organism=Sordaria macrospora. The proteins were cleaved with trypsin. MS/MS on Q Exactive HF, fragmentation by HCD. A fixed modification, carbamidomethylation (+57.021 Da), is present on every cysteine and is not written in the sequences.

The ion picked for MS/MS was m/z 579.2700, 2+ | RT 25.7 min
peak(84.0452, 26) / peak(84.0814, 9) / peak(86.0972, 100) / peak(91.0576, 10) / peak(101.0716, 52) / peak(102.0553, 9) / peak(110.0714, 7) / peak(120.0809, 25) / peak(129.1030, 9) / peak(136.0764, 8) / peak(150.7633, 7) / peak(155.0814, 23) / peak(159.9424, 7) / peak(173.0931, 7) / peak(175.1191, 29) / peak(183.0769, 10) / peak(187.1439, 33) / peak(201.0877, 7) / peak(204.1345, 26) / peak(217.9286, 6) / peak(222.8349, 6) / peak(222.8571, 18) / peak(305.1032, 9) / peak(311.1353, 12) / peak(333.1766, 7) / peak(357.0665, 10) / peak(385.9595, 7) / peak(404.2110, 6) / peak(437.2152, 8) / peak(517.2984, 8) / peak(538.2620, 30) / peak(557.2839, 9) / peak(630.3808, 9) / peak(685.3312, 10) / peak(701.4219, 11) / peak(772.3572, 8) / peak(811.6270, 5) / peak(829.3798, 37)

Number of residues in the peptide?
The peptide is 10 residues long.

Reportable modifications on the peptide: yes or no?
Nope.

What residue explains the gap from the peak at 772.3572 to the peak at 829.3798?
Observed difference: 57.0226. Matching residue: glycine (G). Residue mass: 57.0215.

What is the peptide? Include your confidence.
EAQGSFTFDR, 90%

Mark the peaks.
84.0452 (imm E-H2O) | 101.0716 (imm Q) | 102.0553 (a1) | 120.0809 (imm F) | 173.0931 (a2) | 175.1191 (y1) | 183.0769 (b2-H2O) | 201.0877 (b2) | 311.1353 (b3-H2O) | 437.2152 (y3) | 538.2620 (y4) | 685.3312 (y5) | 772.3572 (y6) | 829.3798 (y7)
Likely also present: ISQEALLAEGK/2 at m/z 579.82, with 204.1345 (y2) | 333.1766 (y3) | 517.2984 (y5) | 630.3808 (y6) | 701.4219 (y7)